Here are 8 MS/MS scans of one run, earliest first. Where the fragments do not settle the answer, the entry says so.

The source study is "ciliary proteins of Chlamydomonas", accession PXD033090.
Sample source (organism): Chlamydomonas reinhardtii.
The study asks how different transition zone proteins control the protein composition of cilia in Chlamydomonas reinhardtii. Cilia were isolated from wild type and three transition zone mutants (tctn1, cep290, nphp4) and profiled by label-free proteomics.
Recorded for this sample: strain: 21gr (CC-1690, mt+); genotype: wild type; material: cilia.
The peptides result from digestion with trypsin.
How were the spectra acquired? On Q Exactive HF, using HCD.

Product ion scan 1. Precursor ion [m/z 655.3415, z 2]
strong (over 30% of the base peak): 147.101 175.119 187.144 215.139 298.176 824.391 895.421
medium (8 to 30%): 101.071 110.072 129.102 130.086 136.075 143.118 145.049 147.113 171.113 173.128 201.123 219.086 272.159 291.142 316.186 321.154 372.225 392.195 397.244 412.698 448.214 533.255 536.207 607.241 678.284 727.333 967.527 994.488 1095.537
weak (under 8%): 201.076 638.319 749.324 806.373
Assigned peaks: y(1) +K 147.113, y(5) 533.255, y(7) +GH 727.333, y(8) +P 824.391, y(8)²⁺ 412.698, y(9) +A 895.421, y(9)²⁺ 448.214, y(10) +V 994.488, y(11) +T 1095.537, b(2) +TL 215.139, b(3) +T 316.186, y(1)-H2O 129.102, y(1)-NH3 130.086, y(2)-NH3 201.123, y(3)-NH3 272.159, y(8)-H2O 806.373, b(3)-H2O 298.176, b(4)-H2O 397.244, a(2) 187.144, int. VA-CO 143.118, int. VA 171.113, int. PGHED 536.207, int. PGHEDA 607.241, imm. H 110.072
Candidate: TLTVAPGHEDAAK
Reliability: 0.99
Molecular formula: C56H92N16O20
Cleavages seen: 7 of 12
Specificity: one end was not made by the enzyme

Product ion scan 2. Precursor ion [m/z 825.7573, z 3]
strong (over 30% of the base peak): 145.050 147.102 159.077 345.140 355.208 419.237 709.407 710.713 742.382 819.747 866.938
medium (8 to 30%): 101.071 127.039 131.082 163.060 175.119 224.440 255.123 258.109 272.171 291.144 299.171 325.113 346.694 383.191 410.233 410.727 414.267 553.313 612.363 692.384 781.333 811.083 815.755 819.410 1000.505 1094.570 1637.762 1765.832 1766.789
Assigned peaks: y(1) +R 175.119, y(2) +P 272.171, y(5) +PSR 612.363, y(6) +P 709.407, y(6)²⁺ 355.208, y(7)²⁺ +Q 419.237, y(18)²⁺ 866.938, b(2) +SA 159.077, b(4) +AD 345.140, b(8) 742.382, b(12) 1094.570, b(19) 1637.762, b(20) +Q 1765.832, y(6)-NH3 692.384, y(6)-NH3²⁺ 346.694, y(7)-H2O²⁺ 410.233, y(7)-NH3²⁺ 410.727, y(21)-NH3²⁺ 1000.505, a(2) 131.082, parent-NH3³⁺ 819.747, int. EQ 258.109, imm. Q 101.071
Candidate: SAADLGARPPSAGTGAGAEQPPSRPR selected as M+1
Reliability: 0.90
Molecular formula: C102H168N36O36
Cleavages seen: 9 of 25

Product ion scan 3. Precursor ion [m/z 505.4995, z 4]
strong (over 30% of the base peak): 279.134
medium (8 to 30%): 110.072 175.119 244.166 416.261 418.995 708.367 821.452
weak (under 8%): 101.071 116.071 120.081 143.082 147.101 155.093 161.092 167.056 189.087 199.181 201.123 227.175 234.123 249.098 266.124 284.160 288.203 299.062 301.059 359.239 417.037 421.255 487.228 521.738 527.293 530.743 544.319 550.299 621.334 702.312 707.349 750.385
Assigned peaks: y(1) +R 175.119, y(2) +I 288.203, y(3) +A 359.239, y(4) +G 416.261, y(5) +Q 544.319, b(2) +HQ 266.124, b(7) 707.349, b(9)²⁺ +HE 487.228, b(10)²⁺ +S 530.743, b(13)²⁺ +IDD 702.312, y(5)-NH3 527.293, b(2)-NH3 249.098, b(10)-H2O²⁺ 521.738, imm. Q 101.071, imm. H 110.072
Candidate: HQAAGELHESIDDAQGAIR selected as M+1
Reliability: 0.99
Molecular formula: C83H132N28O31
Cleavages seen: 10 of 18

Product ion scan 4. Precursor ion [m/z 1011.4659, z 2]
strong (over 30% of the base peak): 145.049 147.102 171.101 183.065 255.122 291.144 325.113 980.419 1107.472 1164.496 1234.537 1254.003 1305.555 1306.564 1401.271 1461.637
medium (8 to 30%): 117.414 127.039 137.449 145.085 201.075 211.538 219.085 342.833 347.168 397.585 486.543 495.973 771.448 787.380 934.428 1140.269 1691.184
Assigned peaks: y(12) 1234.537, y(13) +A 1305.555, y(15) +GV 1461.637, b(10) 787.380, y(13) isotope 1306.564
Candidate: ASSSGAVGVAAGPAATMDEESR selected as M+1
Reliability: 0.55

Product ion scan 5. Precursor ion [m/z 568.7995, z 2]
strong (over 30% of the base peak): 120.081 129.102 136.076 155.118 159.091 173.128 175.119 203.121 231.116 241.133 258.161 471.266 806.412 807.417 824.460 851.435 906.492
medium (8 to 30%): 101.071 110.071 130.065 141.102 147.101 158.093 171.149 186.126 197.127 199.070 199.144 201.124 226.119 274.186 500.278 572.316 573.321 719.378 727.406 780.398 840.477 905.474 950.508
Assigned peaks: y(1) +R 175.119, y(4) +PQA 471.266, y(5) +T 572.316, y(6) +F 719.378, y(7) +S 806.412, y(8) +V 905.474, b(2) +VM 231.116, y(1)-NH3 158.093, a(2) 203.121, imm. Q 101.071, imm. F 120.081, y(5) isotope 573.321, y(7) isotope 807.417
Candidate: VMVSFTPQAR selected as M+1
Reliability: 0.90
Molecular formula: C50H82N14O14S
Cleavages seen: 6 of 9

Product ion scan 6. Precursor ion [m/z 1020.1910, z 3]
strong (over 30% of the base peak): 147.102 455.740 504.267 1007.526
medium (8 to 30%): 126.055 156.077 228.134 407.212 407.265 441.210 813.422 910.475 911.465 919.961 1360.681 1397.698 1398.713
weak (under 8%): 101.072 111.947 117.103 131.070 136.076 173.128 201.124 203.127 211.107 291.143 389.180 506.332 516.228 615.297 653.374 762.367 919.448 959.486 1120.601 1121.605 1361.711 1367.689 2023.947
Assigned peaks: y(8) 813.422, y(8)²⁺ 407.212, y(9) +P 910.475, y(9)²⁺ 455.740, y(10) +P 1007.526, y(10)²⁺ 504.267, y(11) +L 1120.601, b(2) +VQ 228.134, b(8) 959.486, b(12) 1367.689, b(2)-NH3 211.107, b(27)-H2O²⁺ 1397.698, imm. Q 101.072, imm. Y 136.076, y(11) isotope 1121.605
Candidate: VQIDYSPRPPVDGEQQGALPPPSAPNTAR selected as M+1
Reliability: 0.90
Molecular formula: C133H209N39O44
Cleavages seen: 7 of 28

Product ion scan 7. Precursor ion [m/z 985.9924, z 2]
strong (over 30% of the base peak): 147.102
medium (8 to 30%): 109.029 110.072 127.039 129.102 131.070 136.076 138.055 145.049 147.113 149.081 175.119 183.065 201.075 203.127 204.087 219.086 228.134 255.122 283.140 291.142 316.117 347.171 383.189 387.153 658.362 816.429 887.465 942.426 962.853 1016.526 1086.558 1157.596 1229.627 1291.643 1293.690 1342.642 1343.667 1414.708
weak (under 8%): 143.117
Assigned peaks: y(1) +R 175.119, y(8) 658.362, y(10) +SA 816.429, y(11) +A 887.465, y(13) +AQ 1086.558, y(14) +A 1157.596, a(2) 143.117
Candidate: AVDEAAANAAAQASAAAAAAGAR selected as M+1
Reliability: 0.50
Lower-ranked matches: AVDEAAAN[Deamidated]AAAQASAAAAAAGAR, 0.40

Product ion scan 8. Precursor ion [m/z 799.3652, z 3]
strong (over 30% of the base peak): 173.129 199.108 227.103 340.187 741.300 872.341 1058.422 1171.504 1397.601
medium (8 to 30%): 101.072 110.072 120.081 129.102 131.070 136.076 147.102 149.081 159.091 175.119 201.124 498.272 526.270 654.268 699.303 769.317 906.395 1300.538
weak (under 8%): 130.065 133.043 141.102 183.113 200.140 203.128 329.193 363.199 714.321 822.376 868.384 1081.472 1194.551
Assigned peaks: y(8) 822.376, y(1)-H2O 129.102, y(2)-H2O 200.140, y(2)-NH3 201.124, imm. Q 101.072, imm. C(cam) 133.043
Candidate: N[Deamidated]PIASGMAC[Carbamidomethyl]AQVLEEC[Carbamidomethyl]AATNSAK selected as M+2
Reliability: 0.25
Lower-ranked matches: NPIASGMAC[Carbamidomethyl]AQ[Deamidated]VLEEC[Carbamidomethyl]AATNSAK selected as M+2, 0.25; NPIASGMAC[Carbamidomethyl]AQVLEEC[Carbamidomethyl]AATN[Deamidated]SAK selected as M+2, 0.10